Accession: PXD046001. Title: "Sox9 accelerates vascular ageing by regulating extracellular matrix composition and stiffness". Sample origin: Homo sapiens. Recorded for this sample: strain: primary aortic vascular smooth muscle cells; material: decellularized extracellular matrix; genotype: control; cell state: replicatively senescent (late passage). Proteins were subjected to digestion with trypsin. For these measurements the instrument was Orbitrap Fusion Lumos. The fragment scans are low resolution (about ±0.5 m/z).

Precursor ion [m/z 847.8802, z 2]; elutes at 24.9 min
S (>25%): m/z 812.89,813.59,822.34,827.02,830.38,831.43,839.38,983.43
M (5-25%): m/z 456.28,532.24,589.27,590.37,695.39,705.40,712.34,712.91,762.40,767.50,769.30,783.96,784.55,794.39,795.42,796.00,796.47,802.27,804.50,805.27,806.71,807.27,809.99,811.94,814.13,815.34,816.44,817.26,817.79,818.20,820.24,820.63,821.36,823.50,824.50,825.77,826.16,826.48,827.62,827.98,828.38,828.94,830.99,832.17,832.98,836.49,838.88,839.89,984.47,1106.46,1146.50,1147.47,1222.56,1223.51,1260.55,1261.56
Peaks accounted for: y4 590.37, y5 +D 705.40, y6 +D 820.24, y7 +Y 983.43, y8 +Y 1146.50, y9 +N 1260.55, b6 712.34, b5-17 532.24, b6-17 695.39, precursor-18^2+ 838.88, y7 isotope 984.47, y8 isotope 1147.47, y9 isotope 1261.56
Best hit: TGLYNYYDDE(+57.02)KEK
Assignment confidence: unlikely, 15%
Competing matches: TGLYNYYDDEKE(+57.02)K, unlikely, 10%; TGLYNYYDDEK(+57.02)EK, unlikely, 10%
Measured neutral mass: 1693.746 Da